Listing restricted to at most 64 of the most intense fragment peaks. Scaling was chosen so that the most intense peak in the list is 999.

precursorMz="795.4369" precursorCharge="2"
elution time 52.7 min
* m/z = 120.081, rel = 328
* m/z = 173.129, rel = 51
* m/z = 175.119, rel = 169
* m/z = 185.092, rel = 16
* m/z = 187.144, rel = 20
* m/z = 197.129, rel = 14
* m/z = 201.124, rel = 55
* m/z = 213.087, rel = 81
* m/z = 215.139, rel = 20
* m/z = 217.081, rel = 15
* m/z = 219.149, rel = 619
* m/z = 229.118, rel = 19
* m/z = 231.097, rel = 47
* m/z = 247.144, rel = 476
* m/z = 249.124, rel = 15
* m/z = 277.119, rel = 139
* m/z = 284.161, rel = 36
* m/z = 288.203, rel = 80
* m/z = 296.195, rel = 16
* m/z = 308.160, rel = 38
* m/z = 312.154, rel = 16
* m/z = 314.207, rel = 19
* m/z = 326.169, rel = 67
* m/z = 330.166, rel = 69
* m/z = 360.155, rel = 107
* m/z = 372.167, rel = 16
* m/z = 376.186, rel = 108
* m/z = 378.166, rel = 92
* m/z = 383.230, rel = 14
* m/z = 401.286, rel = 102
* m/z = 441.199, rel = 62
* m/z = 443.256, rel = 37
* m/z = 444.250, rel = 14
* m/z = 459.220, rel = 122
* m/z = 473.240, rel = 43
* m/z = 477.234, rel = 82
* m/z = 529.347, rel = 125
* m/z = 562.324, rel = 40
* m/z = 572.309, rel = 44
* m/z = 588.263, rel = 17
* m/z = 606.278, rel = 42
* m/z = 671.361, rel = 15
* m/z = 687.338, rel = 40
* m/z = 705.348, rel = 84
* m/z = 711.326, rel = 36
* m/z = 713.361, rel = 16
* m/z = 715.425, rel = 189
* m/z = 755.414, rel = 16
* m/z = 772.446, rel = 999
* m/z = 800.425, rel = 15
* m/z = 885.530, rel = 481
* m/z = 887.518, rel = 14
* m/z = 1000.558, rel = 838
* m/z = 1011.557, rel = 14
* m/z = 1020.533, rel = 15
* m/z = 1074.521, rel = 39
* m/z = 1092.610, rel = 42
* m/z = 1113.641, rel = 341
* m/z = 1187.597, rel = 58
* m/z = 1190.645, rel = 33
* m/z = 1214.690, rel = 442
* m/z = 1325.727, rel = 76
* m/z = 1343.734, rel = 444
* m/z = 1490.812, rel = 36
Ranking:
* VFETLDIGWQLLR, probability 0.99
Chemical formula: C75H116N18O20
Error: -1.3 ppm
Share of listed intensity explained: 90%
Backbone bonds with an ion: 12 of 12
Source protein: V-type proton ATPase subunit B, brain isoform (ATP6V1B2, P21281)
Protein's organism: Homo sapiens
Precursor neutral mass: 1588.859 Da
Interpreted peaks:
ion	m/z
immonium F	120.08
y1	175.12
int TL-CO	187.14
int TL-H2O	197.13
int LD-CO	201.12
int ET-H2O	213.09
int TL	215.14
a2	219.15
int LD	229.12
int ET	231.10
b2	247.14
int FE-CO	249.12
int FE	277.12
y2	288.20
int TLD-H2O	312.15
int TLD	330.17
int FET-H2O	360.16
int GWQ	372.17
b3	376.19
int FET	378.17
y3	401.29
b4-H2O	459.22
b4	477.23
y4	529.35
b5-H2O	572.31
b6-H2O	687.34
b6	705.35
y5	715.43
y6-NH3	755.41
y6	772.45
b7-H2O	800.43
y7	885.53
y8	1000.56
y9	1113.64
y10	1214.69
y11-H2O	1325.73
y11	1343.73
y12	1490.81

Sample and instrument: Sample species: Homo sapiens. Recorded for this sample: run type: fraction series; strain: Hep3B; material: cells; health: hepatocellular carcinoma; method: Q Exactive, data-dependent LC-MS/MS; fraction: fraction 18. Ions fragmented via HCD.